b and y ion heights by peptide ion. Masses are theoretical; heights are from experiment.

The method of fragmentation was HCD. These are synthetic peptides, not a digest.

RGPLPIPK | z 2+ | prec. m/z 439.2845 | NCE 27
<peaks>
147.113	60 y1;
244.166	879 y2;
261.163	100 b5^2;
424.267	190 b4;
454.302	20 y4;
521.319	20 b5;
634.404	999 b6
</peaks>

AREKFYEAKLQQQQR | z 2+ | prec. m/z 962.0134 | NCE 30
<peaks>
175.119	629 y1;
228.146	310 b2;
303.178	100 y2;
357.188	300 b3;
431.236	140 y3;
485.283	170 b4;
559.295	110 y4;
632.352	140 b5;
687.353	180 y5;
746.899	100 b12^2;
783.923	150 y12^2;
795.415	110 b6;
800.437	170 y6;
810.928	170 b13^2;
848.444	160 y13^2;
874.958	280 b14^2;
924.457	829 b7;
926.495	170 y14^2;
928.532	260 y7;
995.495	160 b8;
999.569	999 y8;
1123.589	190 b9;
1128.612	230 y9;
1236.674	70 b10;
1291.675	280 y10;
1364.732	160 b11;
1438.744	250 y11;
1566.839	180 y12;
1620.849	80 b13;
1695.881	220 y13
</peaks>

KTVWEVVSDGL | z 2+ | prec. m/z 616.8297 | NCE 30
<peaks>
132.102	509 y1;
189.123	999 y2;
230.150	40 b2;
304.150	250 y3;
329.218	130 b3;
372.208	60 b6^2;
391.182	350 y4;
421.742	60 b7^2;
465.258	60 b8^2;
490.251	190 y5;
515.298	160 b4;
551.282	50 b10^2;
644.340	400 b5;
743.409	869 b6;
842.477	719 b7;
929.509	240 b8;
1044.536	250 b9;
1101.557	250 b10
</peaks>

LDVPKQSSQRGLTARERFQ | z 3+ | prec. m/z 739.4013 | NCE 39
<peaks>
147.076	190 y1;
229.118	999 b2;
294.145	110 y2;
328.187	40 b3;
450.246	160 y3;
510.783	20 y8^2;
539.294	40 y9^2;
579.289	100 y4;
617.344	30 y10^2;
681.373	20 y11^2;
724.889	40 y12^2;
741.407	30 b14^2;
768.425	140 b7;
832.435	120 y14^2;
896.482	90 y15^2;
907.474	30 y7;
945.009	300 y16^2;
1035.564	40 b18^2;
1077.580	40 y9
</peaks>

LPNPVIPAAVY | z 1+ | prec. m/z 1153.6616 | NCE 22
<peaks>
325.187	20 b3;
520.277	160 y5;
521.308	150 b5;
633.361	60 y6;
634.392	999 b6;
731.445	20 b7;
802.482	60 b8;
829.482	100 y8;
873.519	140 b9;
943.525	40 y9;
972.588	280 b10;
1040.578	10 y10
</peaks>

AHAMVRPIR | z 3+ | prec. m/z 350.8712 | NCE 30
<peaks>
175.119	100 y1;
209.103	250 b2;
280.140	30 b3;
288.203	20 y2;
320.716	50 y5^2;
385.256	150 y3;
386.237	120 y6^2;
421.755	999 y7^2;
490.285	130 y8^2
</peaks>

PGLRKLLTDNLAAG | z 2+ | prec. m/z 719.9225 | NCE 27
<peaks>
147.076	20 y2;
155.081	10 b2;
218.114	20 y3;
424.267	20 b4;
445.241	20 y5;
497.806	40 b9^2;
552.362	20 b5;
554.827	140 b10^2;
611.369	559 b11^2;
646.888	999 b12^2;
665.446	40 b6;
682.406	649 b13^2;
778.530	80 b7;
879.577	20 b8;
994.604	70 b9;
1108.647	30 b10;
1221.731	20 b11
</peaks>

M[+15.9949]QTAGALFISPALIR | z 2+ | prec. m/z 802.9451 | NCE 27
<peaks>
175.119	100 y1;
276.101	629 b2;
288.203	50 y2;
377.149	350 b3;
448.186	150 b4;
505.208	50 b5;
569.377	340 y5;
576.245	170 b6;
656.409	689 y6;
689.329	150 b7;
769.493	529 y7;
836.397	110 b8;
916.561	999 y8;
949.481	100 b9;
1029.646	789 y9;
1036.513	40 b10;
1100.683	200 y10;
1157.704	939 y11;
1228.741	679 y12;
1329.789	669 y13
</peaks>